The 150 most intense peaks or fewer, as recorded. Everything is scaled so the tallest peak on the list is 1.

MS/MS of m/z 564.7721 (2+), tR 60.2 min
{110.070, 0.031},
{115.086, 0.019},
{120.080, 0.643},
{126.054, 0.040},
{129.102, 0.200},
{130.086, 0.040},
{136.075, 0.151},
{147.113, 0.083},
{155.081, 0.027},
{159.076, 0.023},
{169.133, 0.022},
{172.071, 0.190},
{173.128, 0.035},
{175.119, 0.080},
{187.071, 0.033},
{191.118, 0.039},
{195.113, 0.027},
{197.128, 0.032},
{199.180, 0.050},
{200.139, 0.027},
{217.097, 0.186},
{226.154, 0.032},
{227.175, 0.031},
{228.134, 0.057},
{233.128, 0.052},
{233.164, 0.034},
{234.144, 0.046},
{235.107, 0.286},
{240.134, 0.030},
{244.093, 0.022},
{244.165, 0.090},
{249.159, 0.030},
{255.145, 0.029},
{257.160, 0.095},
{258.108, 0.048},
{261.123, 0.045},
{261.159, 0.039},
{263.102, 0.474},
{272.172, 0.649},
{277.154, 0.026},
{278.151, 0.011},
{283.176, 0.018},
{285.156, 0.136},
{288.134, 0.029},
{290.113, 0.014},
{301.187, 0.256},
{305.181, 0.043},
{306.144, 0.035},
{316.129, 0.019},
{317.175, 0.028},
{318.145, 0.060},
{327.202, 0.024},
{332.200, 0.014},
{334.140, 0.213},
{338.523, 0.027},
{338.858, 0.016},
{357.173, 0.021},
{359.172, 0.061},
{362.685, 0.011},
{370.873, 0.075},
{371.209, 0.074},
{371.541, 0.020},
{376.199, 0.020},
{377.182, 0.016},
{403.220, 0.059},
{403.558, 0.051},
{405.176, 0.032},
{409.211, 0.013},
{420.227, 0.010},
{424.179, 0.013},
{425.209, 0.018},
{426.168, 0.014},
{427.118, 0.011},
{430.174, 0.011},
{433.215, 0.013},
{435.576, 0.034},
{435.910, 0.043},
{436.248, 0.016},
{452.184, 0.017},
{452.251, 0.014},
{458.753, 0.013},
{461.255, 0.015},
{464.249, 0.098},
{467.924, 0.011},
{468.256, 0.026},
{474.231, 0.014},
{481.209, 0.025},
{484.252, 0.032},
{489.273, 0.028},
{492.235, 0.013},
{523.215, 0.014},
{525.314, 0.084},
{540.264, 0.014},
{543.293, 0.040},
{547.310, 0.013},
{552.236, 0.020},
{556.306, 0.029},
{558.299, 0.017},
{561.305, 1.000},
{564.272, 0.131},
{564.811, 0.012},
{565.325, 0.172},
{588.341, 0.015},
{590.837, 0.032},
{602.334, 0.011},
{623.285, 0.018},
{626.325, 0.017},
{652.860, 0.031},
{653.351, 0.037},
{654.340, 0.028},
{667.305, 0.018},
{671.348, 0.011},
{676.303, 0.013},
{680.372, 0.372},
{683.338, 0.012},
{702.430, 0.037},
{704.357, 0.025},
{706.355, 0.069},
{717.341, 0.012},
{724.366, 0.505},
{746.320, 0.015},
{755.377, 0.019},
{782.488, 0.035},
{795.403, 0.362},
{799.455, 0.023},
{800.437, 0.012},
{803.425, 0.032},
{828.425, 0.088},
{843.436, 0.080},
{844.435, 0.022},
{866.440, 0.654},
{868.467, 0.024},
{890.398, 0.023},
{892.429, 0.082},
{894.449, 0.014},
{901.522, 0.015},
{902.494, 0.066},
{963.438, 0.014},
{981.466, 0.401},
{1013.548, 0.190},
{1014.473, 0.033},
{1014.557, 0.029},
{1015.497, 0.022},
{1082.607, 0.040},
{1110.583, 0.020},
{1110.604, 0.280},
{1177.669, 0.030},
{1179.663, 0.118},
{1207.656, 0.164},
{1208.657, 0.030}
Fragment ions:
ion	m/z
immonium F	120.080
y1-H2O	129.102
y1-NH3	130.086
immonium Y	136.075
y1	147.113
GP internal	155.081
DA-CO internal	159.076
DA internal	187.071
y2-H2O	226.154
YP-CO internal	233.128
a2	235.107
y2	244.165
DAA internal	258.108
YP internal	261.123
b2	263.102
y3-H2O	283.176
y3	301.187
a3	306.144
b3-H2O	316.129
PYG internal	318.145
b3	334.140
y6 2+	362.685
a4	377.182
b4	405.176
y8-NH3 2+	425.209
y4	464.249
YPYG internal	481.209
y5	561.305
y6	724.366
y7	795.403
y8	866.440
y9	981.466
Peptide call: FDAAYPYGPK
Posterior probability: 99%
Modifications: none | Matched intensity: 51% | Bond coverage: 9 of 9 | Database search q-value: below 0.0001 | Source protein: Endoplasmic reticulum resident protein 29 (g.26488, A0A1B6EPV7) | Position in protein: 48-57 | Precursor neutral mass: 1127.530 Da | Order not fixed by the main ion series: none
Probably co-isolated: GNIYPVPDPR (2+), giving b2 172.071, y1 175.119, y2 272.172, b3 285.156, y4 484.252, y6 680.372, y7 843.436

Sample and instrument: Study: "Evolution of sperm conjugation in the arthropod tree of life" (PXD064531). Experimental condition: organism: Cuerna striata; material: spermatostyles (pooled from several males); extract: SDS-PAGE gel slice, in-gel tryptic digest; fraction: gel slice 4. The digesting enzyme was trypsin. Mass spectrometer used: Orbitrap Fusion Lumos.